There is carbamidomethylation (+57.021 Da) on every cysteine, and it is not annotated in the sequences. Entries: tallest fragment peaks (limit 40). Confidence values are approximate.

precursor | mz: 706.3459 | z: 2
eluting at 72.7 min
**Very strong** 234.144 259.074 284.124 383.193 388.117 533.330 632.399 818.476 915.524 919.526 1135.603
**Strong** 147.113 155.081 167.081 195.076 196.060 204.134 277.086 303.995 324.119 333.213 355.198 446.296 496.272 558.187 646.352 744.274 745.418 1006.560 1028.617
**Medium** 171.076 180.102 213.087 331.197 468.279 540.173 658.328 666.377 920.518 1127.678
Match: EM(ox)ESTWVSLVSK [0.99]
Modified residues: oxidation on M2 | Elemental formula: C61H98N14O22S | Precursor error: +5.1 ppm | Intensity explained: 51% | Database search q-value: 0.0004 | Source protein: Pre-mRNA-splicing factor SPF27 (BCAS2, Q5E9D4) | Residues: 180-191
Identified fragments: 147.113: y1, 213.087: b2-CH4SO, 234.144: y2, 259.074: b2-H2O, 277.086: b2, 333.213: y3, 388.117: b3-H2O, 446.296: y4, 533.330: y5, 632.399: y6, 818.476: y7, 919.526: y8, 1006.560: y9, 1135.603: y10

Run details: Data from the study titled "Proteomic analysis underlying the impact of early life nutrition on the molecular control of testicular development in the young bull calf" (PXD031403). The sample was taken from Bos taurus. Sample details: material: testes parenchyma. Protease used: trypsin. Fragmentation: HCD; instrument: Q Exactive.